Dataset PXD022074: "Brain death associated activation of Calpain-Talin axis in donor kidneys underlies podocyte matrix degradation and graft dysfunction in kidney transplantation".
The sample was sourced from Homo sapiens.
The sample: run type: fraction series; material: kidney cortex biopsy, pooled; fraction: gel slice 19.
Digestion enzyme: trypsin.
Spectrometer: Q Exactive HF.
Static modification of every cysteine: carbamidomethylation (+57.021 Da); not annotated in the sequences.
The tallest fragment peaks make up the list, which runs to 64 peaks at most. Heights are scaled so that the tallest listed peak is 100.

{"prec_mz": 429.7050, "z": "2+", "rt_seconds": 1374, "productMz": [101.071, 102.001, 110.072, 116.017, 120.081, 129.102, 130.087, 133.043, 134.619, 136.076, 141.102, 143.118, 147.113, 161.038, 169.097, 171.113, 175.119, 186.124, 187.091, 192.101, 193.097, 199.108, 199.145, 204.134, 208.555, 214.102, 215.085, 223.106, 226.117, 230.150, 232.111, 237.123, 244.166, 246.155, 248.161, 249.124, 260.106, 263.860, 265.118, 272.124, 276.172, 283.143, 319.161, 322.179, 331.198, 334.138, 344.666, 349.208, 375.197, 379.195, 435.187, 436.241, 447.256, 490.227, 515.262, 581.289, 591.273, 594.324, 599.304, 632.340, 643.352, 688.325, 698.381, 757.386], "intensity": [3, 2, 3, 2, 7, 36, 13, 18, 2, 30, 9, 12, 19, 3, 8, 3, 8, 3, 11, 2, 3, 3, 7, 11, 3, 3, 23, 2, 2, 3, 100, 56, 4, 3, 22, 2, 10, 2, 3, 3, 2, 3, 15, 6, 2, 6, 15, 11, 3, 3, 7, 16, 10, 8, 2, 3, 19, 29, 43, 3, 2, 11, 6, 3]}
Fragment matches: y1 +K at 147.113, y2 +T at 248.161, y3 +T at 349.208, y4 +S at 436.241, y5 +Y at 599.304, b2 +CV at 260.106, y1-H2O at 129.102, y1-NH3 at 130.087, y2-H2O at 230.150, y3-H2O at 331.198, y5-H2O at 581.289, a1 at 133.043, a2 at 232.111, immonium Y at 136.076
Candidate peptides:
1. CVYSTTK - 0.99
Formula: C36H59N9O13S; Monoisotopic mass: 857.3953 Da; Precursor error: +0.2 ppm; Intensity explained: 48%; Bond coverage: 5 of 6; Source protein: Dehydrogenase/reductase SDR family member 6 (BDH2, Q9BUT1); Measured neutral mass: 857.395 Da
Probably mixed in: AVPTDEAR (2+, m/z 429.72): b2 at 171.113, y1 at 175.119, y2 at 246.155, y3 at 375.197, y4 at 490.227, y5 at 591.273, y6 at 688.325